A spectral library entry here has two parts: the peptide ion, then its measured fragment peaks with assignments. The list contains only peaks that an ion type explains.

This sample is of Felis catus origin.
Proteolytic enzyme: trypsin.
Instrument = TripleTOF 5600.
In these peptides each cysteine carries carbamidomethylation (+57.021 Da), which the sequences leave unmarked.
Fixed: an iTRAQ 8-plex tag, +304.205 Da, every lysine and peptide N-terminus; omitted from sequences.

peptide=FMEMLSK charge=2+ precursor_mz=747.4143
305.211 = 62 [intact tag], 424.281 = 34 [a1], 451.310 = 92 [y1], 452.275 = 100 [b1], 538.353 = 24 [y2], 555.315 = 18 [a2], 583.324 = 22 [b2], 712.367 = 39 [b3], 782.479 = 20 [y4], 843.400 = 33 [b4],
956.482 = 20 [b5], 1042.542 = 24 [y6]
Chance of being right: 0.99

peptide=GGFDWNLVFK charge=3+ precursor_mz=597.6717
159.092 = 46 [immonium W], 200.139 = 4 [internal-NL-CO], 228.132 = 3 [internal-NL], 301.130 = 6 [internal-WN], 305.214 = 9 [intact tag], 362.230 = 13 [b1], 419.256 = 13 [b2], 451.316 = 42 [y1], 538.330 = 13 [a3], 566.330 = 9 [b3],
681.351 = 100 [b4], 697.463 = 12 [y3], 839.431 = 7 [a5], 867.438 = 15 [b5], 953.479 = 5 [a6], 981.471 = 70 [b6], 1094.558 = 4 [b7]
Chance of being right: 0.99

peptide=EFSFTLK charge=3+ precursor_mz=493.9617
305.213 = 13 [intact tag], 406.263 = 11 [a1], 434.253 = 84 [b1], 451.316 = 100 [y1], 553.327 = 10 [a2], 563.315 = 5 [b2-H2O], 564.405 = 21 [y2], 581.328 = 23 [b2], 640.352 = 11 [a3], 650.333 = 26 [b3-H2O],
665.438 = 11 [y3], 668.353 = 21 [b3]
Chance of being right: 0.90

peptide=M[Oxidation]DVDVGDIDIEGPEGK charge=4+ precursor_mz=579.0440
272.123 = 16 [internal-DVG], 305.208 = 41 [intact tag], 451.314 = 38 [y1], 452.239 = 40 [b1], 508.332 = 100 [y2], 567.267 = 84 [b2], 619.363 = 14 [y3-H2O], 637.374 = 35 [y3], 638.344 = 10 [a3], 666.338 = 25 [b3],
717.363 = 35 [b4-CH4SO], 717.385 = 33 [y11++], 734.434 = 18 [y4], 781.366 = 70 [b4], 791.449 = 47 [y5], 902.476 = 17 [y6-H2O], 920.500 = 14 [y6], 1052.494 = 10 [b7], 1280.600 = 12 [b9]
Chance of being right: 0.99